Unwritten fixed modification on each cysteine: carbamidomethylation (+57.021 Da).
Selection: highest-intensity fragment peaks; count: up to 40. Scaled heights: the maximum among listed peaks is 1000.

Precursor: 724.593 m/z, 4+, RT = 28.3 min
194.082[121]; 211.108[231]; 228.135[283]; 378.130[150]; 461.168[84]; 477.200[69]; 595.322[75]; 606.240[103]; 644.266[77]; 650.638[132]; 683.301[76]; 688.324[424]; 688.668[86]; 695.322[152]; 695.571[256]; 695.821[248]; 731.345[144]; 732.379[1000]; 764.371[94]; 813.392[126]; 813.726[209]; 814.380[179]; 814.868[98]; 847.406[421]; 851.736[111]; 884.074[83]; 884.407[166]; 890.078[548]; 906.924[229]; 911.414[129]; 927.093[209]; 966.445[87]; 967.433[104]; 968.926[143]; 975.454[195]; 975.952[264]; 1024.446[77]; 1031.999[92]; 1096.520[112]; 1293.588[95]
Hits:
1) VQDDFVEIHGKHN(deam)ERQDDHGYISR (highly likely, 95%)
Modified residues: deamidation on N13; Molecular formula: C123H183N39O43; Monoisotopic mass: 2894.3332 Da; Share of listed intensity explained: 67%; Cleavages seen: 12 of 23
Explained peaks:
- b2-NH3, 211.11
- b2, 228.14
- internal-DDF, 378.13
- internal-DDFV, 477.20
- y5, 595.32
- y16(3+), 650.64
- y11(2+), 688.32
- y18(3+), 731.35
- y6, 732.38
- y19(3+), 764.37
- y20(3+), 813.39
- y20(3+) 13C, 813.73
- y7, 847.41
- y21(3+), 851.74
- y22(3+), 890.08
- y15(2+), 906.92
- y16-H2O(2+), 966.45
- y16(2+), 975.45
- y16(2+) 13C, 975.95
- y17(2+), 1032.00
- y18(2+), 1096.52

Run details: The sample is from Homo sapiens. The sample: material: lens fiber cells; extract: urea-insoluble fraction; lens region: inner nucleus. Proteolysis: trypsin. The instrument was Q Exactive, and the fragmentation method was HCD.